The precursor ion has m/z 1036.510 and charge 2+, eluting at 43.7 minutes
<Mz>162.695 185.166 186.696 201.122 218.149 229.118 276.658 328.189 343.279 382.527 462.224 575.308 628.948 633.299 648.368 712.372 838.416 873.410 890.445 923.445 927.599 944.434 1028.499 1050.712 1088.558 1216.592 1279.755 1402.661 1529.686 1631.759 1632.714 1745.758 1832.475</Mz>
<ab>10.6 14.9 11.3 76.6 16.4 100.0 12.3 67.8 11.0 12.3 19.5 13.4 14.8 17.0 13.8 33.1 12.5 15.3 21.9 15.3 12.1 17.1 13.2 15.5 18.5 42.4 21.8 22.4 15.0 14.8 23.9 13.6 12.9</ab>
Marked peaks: 229.12 = b2 | 201.12 = a2 | 328.19 = b3 | 1216.59 = y10 | 712.37 = y6 | 1402.66 = y11 | 462.22 = y4 | 218.15 = y2 | 1631.76 = y13 | 575.31 = y5 | 838.42 = b7-18
Candidates:
- DIVLDNWEDFLHIDEAK (confident, 99%)
Theoretical neutral mass: 2070.9898 Da
Explained intensity: 56%
Bond coverage: 9 of 16
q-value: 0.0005

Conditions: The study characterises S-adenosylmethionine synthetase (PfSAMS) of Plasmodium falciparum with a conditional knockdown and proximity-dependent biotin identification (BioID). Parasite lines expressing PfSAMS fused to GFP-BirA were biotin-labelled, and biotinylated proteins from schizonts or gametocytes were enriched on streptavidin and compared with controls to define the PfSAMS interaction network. Conditions of this sample: organism: Plasmodium falciparum; strain: NF54; extract: streptavidin pull-down of biotinylated proteins; method: nanoLC-MS/MS Orbitrap Exploris 480 DDA positive mode. Protease: trypsin. Tandem mass spectra were obtained by HCD.